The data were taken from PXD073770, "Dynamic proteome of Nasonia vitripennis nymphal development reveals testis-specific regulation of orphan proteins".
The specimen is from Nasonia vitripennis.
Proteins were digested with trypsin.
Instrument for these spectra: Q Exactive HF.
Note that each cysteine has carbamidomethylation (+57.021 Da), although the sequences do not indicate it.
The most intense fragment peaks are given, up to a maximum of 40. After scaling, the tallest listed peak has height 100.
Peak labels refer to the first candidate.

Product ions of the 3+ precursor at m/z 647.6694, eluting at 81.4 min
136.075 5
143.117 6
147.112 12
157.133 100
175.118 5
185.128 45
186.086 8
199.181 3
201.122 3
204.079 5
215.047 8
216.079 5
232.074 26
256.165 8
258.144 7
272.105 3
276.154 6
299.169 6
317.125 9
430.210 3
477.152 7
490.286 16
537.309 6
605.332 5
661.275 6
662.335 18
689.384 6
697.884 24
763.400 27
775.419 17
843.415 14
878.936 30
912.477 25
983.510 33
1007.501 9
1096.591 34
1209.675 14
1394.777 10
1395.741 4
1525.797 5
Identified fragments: {"147.112": "y1", "157.133": "a2", "185.128": "b2", "186.086": "internal GQ", "204.079": "internal AC-CO", "232.074": "internal AC", "256.165": "b3", "258.144": "y2-H2O", "276.154": "y2", "299.169": "internal GQI", "317.125": "internal MGQ", "430.210": "internal MGQI", "490.286": "y4", "662.335": "y6", "697.884": "y13 2+", "763.400": "y14 2+", "775.419": "y7", "843.415": "y15 2+", "878.936": "y16 2+", "912.477": "y8", "983.510": "y9", "1096.591": "y10", "1209.675": "y11", "1525.797": "y14"}
Top hit: AIACMGQIIAHLGDTLEK (0.99)
Formula: C83H141N23O26S2; Calculated monoisotopic mass: 1939.9860 Da; Precursor mass error: +0.2 ppm; Bond coverage: 13 of 17; From protein: TATA-binding protein interacting (TIP20) domain-containing protein (A0A7M7G789); Protein positions: 590-607; Protein's organism: Nasonia vitripennis; Measured neutral mass: 1939.986 Da